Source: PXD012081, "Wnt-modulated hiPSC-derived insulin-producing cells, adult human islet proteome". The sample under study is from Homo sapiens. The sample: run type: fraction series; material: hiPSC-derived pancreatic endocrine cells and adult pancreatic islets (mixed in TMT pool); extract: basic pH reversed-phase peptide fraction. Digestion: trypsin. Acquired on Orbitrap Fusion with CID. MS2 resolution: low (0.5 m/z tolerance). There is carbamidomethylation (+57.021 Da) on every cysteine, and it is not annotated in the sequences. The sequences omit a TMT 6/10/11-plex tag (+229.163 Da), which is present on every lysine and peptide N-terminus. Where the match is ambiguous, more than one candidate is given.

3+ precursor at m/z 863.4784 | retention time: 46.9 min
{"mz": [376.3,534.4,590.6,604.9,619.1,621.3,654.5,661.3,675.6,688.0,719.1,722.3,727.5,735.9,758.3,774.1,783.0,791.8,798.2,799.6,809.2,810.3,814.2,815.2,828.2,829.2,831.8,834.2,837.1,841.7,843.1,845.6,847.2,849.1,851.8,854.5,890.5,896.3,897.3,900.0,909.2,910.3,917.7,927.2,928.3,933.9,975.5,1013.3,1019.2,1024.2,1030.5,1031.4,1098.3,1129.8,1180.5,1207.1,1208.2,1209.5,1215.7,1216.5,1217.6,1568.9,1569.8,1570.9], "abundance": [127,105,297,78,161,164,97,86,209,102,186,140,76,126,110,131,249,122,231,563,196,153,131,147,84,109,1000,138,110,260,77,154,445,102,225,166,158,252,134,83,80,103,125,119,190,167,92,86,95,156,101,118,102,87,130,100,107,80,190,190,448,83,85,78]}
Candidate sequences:
* TTNKFEGLSQQSSTSSAK: 0.99
Modified residues: only the fixed ones
Chemical formula: C102[13C]12H189N26[15N]3O38
Calculated mass: 2587.4062 Da
Mass error: +2.8 ppm
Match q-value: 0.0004
Protein match: Arf-GAP with SH3 domain, ANK repeat and PH domain-containing protein 1 (ASAP1, Q9ULH1)
Measured neutral mass: 2587.413 Da
Stretches of unproven order: T2-K4, F5-S9, S16-A17
What each peak is: 376.3 is y1, 534.4 is y3, 621.3 is y4, 722.3 is y5, 809.2 is y6, 896.3 is y7, 1024.2 is y8, 843.1 is y14^2, 1129.8 is y17^2, 719.1 is b9^2, 783.0 is b10^2, 847.2 is b11^2, 890.5 is b12^2, 933.9 is b13^2, 975.5 is b14-H2O^2, 897.3 is y7 M+1